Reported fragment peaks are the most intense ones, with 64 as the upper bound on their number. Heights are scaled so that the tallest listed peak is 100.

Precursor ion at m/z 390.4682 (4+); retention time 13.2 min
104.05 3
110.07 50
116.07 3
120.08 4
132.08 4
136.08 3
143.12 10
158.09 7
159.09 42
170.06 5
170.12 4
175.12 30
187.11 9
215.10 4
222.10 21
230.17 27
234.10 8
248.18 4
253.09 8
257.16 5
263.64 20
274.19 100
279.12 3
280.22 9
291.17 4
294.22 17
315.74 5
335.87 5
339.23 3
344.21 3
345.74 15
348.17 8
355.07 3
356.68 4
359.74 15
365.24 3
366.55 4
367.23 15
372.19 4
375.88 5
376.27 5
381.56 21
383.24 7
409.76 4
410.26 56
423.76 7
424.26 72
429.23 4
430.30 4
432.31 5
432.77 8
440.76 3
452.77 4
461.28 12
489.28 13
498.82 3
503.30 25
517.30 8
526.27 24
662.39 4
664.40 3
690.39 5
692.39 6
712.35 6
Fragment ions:
* 104.05 = M immonium
* 110.07 = H immonium
* 158.09 = y1-17
* 159.09 = W immonium
* 175.12 = y1
* 187.11 = internal DV-28
* 215.10 = internal DV
* 230.17 = whole tag
* 253.09 = internal HD
* 257.16 = y2-17
* 263.64 = y4^2+
* 274.19 = y2
* 294.22 = b1^2+
* 348.17 = y5-17^2+
* 356.68 = y5^2+
* 359.74 = b2^2+
* 372.19 = y3-17
* 424.26 = b3^2+
* 429.23 = b6^3+
* 517.30 = b4^2+
* 526.27 = y4
* 712.35 = y5
Putative peptide: [+229.1629]-K[+229.1629]MEWHDVR
How sure: 0.99
Alternatives: none in contention
Modified residues: a TMT 6/10/11-plex tag on the N-terminus and a TMT 6/10/11-plex tag on K1
Elemental formula: C64[13C]8H113N17[15N]2O17S
Monoisotopic mass: 1557.8492 Da
Mass error: -3.5 ppm
Share of listed intensity explained: 58%
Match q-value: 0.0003
Protein match: ATP-dependent 6-phosphofructokinase (CTHT_0014530, G0S1R4)
Protein positions: 207-214

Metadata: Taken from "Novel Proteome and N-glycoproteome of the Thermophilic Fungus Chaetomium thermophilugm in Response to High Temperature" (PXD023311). The sample originates from Thermochaetoides thermophila. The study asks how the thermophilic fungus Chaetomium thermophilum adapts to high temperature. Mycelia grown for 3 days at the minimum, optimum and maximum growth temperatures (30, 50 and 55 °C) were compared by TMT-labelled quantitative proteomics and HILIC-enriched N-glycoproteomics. Proteins were digested with trypsin. Peptides were fragmented with HCD and the spectra were recorded on Q Exactive Plus.